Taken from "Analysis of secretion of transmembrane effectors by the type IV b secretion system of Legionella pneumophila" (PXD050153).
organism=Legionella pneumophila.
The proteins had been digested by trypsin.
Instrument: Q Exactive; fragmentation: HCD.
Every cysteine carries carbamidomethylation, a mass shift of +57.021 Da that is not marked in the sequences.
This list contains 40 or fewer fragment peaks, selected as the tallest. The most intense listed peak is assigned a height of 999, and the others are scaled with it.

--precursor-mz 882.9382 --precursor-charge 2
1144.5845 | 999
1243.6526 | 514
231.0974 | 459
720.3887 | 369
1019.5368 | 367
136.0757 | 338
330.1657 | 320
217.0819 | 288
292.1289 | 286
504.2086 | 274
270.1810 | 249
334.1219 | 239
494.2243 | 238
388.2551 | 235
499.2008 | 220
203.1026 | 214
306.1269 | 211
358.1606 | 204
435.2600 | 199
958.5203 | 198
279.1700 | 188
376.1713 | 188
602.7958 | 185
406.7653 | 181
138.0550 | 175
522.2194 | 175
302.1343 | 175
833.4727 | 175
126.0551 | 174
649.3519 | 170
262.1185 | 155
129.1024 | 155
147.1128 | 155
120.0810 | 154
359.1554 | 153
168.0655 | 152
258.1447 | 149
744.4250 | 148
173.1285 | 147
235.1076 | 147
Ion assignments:
* 129.1024 = y1-18
* 136.0757 = immonium Y
* 147.1128 = y1
* 203.1026 = a2
* 231.0974 = b2
* 258.1447 = y2-17
* 292.1289 = AGY internal
* 302.1343 = b3
* 359.1554 = b4
* 388.2551 = y3
* 494.2243 = a5
* 504.2086 = b5-18
* 522.2194 = b5
* 744.4250 = y6
* 958.5203 = y8
* 1144.5845 = y10
* 1243.6526 = y11
Shortlist:
  TEAGYVGEDVENIIQK	99%
PTMs: none | Calculated monoisotopic mass: 1763.8578 Da | Share of listed intensity explained: 50% | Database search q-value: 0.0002 | Species: Legionella pneumophila | Cleavage: one end was not made by the enzyme | Order taken from the database: T1-E2, G7-E8, D9-V10, E11-I13, I14-Q15